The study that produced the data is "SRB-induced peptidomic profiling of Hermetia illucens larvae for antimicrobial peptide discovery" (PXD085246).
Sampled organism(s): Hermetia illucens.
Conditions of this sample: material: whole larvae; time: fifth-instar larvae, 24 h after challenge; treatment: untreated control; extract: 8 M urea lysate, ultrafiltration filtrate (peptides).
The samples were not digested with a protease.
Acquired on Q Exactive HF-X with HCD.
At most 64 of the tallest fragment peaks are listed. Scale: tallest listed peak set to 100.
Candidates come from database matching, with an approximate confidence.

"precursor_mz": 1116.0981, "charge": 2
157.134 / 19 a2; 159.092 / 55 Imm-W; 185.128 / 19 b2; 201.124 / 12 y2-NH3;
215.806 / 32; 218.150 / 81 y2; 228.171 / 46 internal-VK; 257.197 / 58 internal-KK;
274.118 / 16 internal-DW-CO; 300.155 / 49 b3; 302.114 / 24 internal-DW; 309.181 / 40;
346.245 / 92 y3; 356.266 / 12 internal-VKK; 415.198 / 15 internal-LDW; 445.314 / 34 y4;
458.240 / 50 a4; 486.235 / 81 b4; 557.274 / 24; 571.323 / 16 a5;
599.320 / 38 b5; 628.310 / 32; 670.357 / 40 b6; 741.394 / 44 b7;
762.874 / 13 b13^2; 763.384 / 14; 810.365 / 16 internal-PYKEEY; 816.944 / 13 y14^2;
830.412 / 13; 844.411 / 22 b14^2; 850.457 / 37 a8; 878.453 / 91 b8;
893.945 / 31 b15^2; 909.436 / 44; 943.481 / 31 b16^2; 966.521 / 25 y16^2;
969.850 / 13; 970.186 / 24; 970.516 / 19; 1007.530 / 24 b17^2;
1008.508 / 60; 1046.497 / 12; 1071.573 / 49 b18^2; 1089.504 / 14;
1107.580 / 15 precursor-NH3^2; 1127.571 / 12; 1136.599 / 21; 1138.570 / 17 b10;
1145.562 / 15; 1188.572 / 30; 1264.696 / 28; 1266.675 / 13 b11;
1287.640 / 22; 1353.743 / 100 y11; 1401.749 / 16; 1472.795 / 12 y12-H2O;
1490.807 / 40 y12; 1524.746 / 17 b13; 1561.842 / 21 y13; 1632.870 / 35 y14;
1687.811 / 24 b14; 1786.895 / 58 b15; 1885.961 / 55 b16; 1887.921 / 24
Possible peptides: {"ALDWIAAHPYKEEYVVKKA": "firm, 99%"}
Mods: none
Molecular formula: C106H159N25O28
Error: +1.3 ppm
Intensity explained: 75%
Precursor neutral mass: 2230.182 Da